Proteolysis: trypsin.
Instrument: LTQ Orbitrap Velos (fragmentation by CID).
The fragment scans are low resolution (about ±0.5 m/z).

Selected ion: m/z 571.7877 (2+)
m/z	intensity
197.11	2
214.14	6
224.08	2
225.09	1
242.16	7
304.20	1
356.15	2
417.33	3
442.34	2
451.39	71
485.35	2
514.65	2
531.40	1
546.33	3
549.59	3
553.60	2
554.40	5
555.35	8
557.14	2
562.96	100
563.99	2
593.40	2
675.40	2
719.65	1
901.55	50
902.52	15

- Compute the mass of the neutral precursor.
  First m/z − 1.00728, then × 2: 1141.561 Da.

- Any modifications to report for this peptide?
  No, nothing to report.

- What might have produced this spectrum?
  QIPEEELER
Conf.: 0.99
Lower-ranked matches: none

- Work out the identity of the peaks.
  214.14 (a2) | 242.16 (b2) | 304.20 (y2) | 417.33 (y3) | 442.34 (y7-H2O++) | 451.39 (y7++) | 546.33 (y4) | 562.96 (prec-H2O++) | 675.40 (y5) | 901.55 (y7) | 902.52 (y7 isotope)

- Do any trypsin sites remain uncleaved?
  It has none.

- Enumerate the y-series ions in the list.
  y2, y3, y4, y5 and y7.

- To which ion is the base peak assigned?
  Ion: prec-H2O++. m/z: 562.96. Corresponds to the whole peptide after loss of water.